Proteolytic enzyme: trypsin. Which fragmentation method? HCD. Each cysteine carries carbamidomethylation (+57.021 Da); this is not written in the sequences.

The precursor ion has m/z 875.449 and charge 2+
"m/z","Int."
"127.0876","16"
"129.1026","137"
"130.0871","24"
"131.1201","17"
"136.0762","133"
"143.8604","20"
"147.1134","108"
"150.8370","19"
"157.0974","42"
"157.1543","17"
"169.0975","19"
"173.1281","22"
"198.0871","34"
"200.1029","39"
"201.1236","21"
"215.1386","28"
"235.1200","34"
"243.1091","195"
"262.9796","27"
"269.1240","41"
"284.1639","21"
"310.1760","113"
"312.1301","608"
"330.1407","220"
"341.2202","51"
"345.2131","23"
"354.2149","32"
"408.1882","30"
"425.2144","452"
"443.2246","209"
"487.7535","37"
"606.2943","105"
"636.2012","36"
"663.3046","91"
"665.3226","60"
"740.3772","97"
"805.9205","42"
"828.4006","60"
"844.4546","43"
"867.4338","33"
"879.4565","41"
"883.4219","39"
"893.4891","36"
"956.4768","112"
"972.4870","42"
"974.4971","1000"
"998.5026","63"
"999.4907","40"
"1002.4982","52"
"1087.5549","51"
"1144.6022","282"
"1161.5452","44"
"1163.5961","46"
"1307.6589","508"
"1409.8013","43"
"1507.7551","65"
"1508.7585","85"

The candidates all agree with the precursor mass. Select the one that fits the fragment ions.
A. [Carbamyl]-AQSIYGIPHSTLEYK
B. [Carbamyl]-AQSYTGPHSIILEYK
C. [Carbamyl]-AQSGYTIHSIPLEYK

Pick A, [Carbamyl]-AQSIYGIPHSTLEYK.

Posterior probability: 99%
Peak assignments: 129.1026 -> y1-H2O, 130.0871 -> y1-NH3, 136.0762 -> imm Y, 147.1134 -> y1, 173.1281 -> int. SI-CO, 201.1236 -> int. SI, 215.1386 -> int. TL, 235.1200 -> int. PH, 243.1091 -> b2, 310.1760 -> y2, 312.1301 -> b3-H2O, 330.1407 -> b3, 425.2144 -> b4-H2O, 443.2246 -> b4, 487.7535 -> y8^2, 606.2943 -> b5, 663.3046 -> b6, 665.3226 -> int. PHSTLE, 740.3772 -> y6, 956.4768 -> y8-H2O, 974.4971 -> y8, 1144.6022 -> y10, 1307.6589 -> y11, 1507.7551 -> y13, 1508.7585 -> y13 iso1